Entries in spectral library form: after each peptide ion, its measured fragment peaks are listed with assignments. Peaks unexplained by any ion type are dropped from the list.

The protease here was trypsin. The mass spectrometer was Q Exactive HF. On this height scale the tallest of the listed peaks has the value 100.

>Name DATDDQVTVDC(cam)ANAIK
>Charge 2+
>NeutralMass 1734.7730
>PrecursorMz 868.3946
147.114 = 15 "y1+"
159.077 = 11 "a2+"
187.072 = 22 "b2+"
217.082 = 12 "int TD"
244.092 = 11 "int DQ"
288.119 = 13 "b3+"
332.109 = 19 "int TDD"
343.160 = 9 "int DQV"
359.121 = 13 "int DDQ"
403.146 = 9 "b4+"
445.276 = 11 "y4+"
460.171 = 10 "int TDDQ"
500.166 = 8 "b5-H2O+"
628.229 = 13 "b6-H2O+"
629.217 = 9 "b6-NH3+"
646.237 = 13 "b6+"
676.345 = 14 "y6+"
745.307 = 12 "b7+"
791.379 = 24 "y7+"
890.441 = 23 "y8+"
991.484 = 100 "y9+"
1090.564 = 33 "y10+"
$$$$
Estimated confidence: 0.99

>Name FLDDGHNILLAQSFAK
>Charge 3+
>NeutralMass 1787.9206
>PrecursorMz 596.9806
120.081 = 100 "imm. F"
129.102 = 17 "y1-H2O+"
130.086 = 8 "y1-NH3+"
147.113 = 19 "y1+"
218.150 = 5 "y2+"
233.164 = 30 "a2+"
261.162 = 4 "b2+"
452.252 = 7 "y4+"
580.314 = 4 "y5+"
651.347 = 14 "y6+"
764.430 = 11 "y7+"
764.889 = 5 "y14++"
799.344 = 4 "b7+"
877.525 = 12 "y8+"
912.429 = 5 "b8+"
1104.643 = 5 "y10+"
$$$$
Estimated confidence: 0.99